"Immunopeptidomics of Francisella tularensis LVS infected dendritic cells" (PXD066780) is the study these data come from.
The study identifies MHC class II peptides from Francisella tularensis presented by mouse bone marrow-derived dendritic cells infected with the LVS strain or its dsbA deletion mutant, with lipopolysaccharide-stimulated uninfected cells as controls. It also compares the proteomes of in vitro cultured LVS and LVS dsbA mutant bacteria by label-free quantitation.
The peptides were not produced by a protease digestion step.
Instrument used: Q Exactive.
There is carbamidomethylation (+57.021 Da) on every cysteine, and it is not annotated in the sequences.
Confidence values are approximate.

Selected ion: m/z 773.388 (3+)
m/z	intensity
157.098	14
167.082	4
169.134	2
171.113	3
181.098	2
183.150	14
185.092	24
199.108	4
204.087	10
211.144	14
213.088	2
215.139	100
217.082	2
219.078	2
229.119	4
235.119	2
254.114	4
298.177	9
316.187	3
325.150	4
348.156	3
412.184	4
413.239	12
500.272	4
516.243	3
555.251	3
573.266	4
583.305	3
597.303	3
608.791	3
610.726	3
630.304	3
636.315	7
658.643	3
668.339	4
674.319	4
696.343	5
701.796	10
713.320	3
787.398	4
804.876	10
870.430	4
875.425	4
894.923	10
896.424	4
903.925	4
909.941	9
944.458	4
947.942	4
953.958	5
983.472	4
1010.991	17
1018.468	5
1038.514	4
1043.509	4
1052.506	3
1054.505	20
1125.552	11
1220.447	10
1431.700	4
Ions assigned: 157.098 int(PS-CO) | 167.082 int(PS-H2O) | 171.113 int(TP-CO) | 181.098 int(TP-H2O) | 183.150 a2 | 185.092 int(PS) | 199.108 int(TP) | 211.144 b2 | 215.139 y2 | 298.177 b3 | 316.187 y3 | 413.239 y4 | 500.272 y5 | 597.303 b12(2+) | 668.339 b14(2+) | 787.398 b8 | 870.430 b9-H2O | 875.425 y18(2+) | 909.941 b19(2+) | 944.458 b20-H2O(2+) | 983.472 y10 | 1010.991 y21(2+) | 1043.509 b22-H2O(2+) | 1052.506 b22(2+) | 1125.552 y12
Potential peptides:
1) IPSPSSAFTPAHAATSSHASPTPV (90%)
PTMs: none
Monoisotopic mass: 2317.1339 Da
Explained intensity: 62%
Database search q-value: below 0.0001
Organism: Mus musculus
Measured neutral mass: 2317.142 Da
Order not shown by the fragments: I1-P2, P4-S6, A7-F8, T9-H12, T15-A19, P23-V24